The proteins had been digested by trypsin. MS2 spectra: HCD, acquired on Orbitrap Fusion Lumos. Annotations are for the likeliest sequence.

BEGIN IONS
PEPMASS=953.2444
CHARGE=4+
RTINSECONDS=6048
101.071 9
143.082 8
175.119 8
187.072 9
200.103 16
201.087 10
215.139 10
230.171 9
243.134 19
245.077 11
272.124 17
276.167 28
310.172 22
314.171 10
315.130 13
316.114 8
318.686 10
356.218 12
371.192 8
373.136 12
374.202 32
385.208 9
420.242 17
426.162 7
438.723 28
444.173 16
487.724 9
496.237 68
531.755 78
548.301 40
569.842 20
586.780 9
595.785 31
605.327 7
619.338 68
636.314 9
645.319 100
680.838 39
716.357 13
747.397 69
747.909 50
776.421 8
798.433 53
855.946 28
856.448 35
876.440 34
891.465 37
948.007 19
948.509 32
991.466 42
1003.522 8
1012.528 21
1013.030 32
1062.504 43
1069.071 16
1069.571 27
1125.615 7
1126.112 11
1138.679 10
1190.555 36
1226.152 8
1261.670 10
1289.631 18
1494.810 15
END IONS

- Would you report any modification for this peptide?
  Yes - a TMTpro tag on the N-terminus and a TMTpro tag on K24.

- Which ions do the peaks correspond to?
  175.119: y1 +R; 276.167: y2 +T; 605.327: y5 +SLE; 1138.679: y7 +K(tmtpro)T; 569.842: y7^2; 1494.810: y11; 747.909: y11^2; 798.433: y12^2 +T; 855.946: y13^2 +D; 891.465: y14^2 +A; 948.007: y15^2 +I; 1012.528: y16^2 +E; 1069.071: y17^2 +L; 1125.615: y18^2 +I; 420.242: b1 +(tmtpro)-D; 548.301: b2 +Q; 619.338: b3 +A; 747.397: b4 +Q; 876.440: b5 +E; 991.466: b6 +D; 1062.504: b7 +A; 1190.555: b8 +Q; 1289.631: b9 +V; 1003.522: y16-H2O^2; 143.082: internal-AA; 187.072: internal-DA; 200.103: internal-QA; 201.087: internal-AE; 215.139: internal-EI-CO; 243.134: internal-EI; 245.077: internal-ED; 272.124: internal-AAE; 314.171: internal-AEI; 315.130: internal-DAQ; 316.114: internal-EDA; 356.218: internal-EIL; 371.192: internal-VAAE; 373.136: internal-QED; 385.208: internal-AAEI; 444.173: internal-AQED; 101.071: immonium Q; 856.448: y13^2 M+1; 948.509: y15^2 M+1; 1013.030: y16^2 M+1; 1069.571: y17^2 M+1; 1126.112: y18^2 M+1

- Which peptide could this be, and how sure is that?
    (tmtpro)-DQAQEDAQVAAEILEIADTPSGDK(tmtpro)TSLETR 99%

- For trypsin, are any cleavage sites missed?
  1 altogether: after K24.

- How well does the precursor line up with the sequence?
  Calc. m/z 953.2439, error +0.6 ppm.

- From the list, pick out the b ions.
  b1, b2, b3, b4, b5, b6, b7, b8 and b9.